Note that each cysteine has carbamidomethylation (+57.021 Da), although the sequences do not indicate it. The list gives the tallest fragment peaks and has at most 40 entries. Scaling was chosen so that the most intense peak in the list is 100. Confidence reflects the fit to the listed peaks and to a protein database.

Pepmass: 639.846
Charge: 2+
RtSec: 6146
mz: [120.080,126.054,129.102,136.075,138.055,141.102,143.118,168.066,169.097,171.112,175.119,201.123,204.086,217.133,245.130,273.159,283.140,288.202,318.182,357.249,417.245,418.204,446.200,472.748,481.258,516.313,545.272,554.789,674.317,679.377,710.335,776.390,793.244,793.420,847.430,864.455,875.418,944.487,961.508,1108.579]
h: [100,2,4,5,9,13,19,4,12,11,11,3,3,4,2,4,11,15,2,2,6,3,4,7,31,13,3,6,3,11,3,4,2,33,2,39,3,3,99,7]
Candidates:
* GLFPANYVELR (confident)
Modifications: none | Chemical formula: C60H91N15O16 | Calculated mass: 1277.6768 Da | Intensity explained: 92% | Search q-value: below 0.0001 | Source protein: Src substrate cortactin (CTTN, Q14247) | Residues: 539-549 | Peptide ends: one end was not made by the enzyme
Assigned peaks: 120.080 (F immonium) | 961.508 (y8+) | 864.455 (y7+) | 793.420 (y6+) | 481.258 (y8++) | 143.118 (a2+) | 288.202 (y2+) | 141.102 (internal PA-CO) | 516.313 (y4+) | 169.097 (internal PA) | 283.140 (internal PAN) | 679.377 (y5+) | 171.112 (b2+) | 175.119 (y1+) | 1108.579 (y9+) | 472.748 (y8-NH3++) | 554.789 (y9++) | 417.245 (y3+) | 136.075 (Y immonium) | 776.390 (y6-NH3+) | 446.200 (internal PANY) | 217.133 (internal FP-CO) | 944.487 (y8-NH3+) | 674.317 (internal PANYVE) | 545.272 (internal PANYV) | 245.130 (internal FP) | 847.430 (y7-NH3+) | 318.182 (b3+)

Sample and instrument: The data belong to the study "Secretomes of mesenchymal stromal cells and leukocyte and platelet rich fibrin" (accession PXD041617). Sample origin: Homo sapiens. Conditions of this sample: material: L-PRF conditioned medium; extract: conditioned medium, 3 kDa ultrafiltration. Proteolysis: trypsin. MS instrument: LTQ Orbitrap Elite | fragmentation: HCD.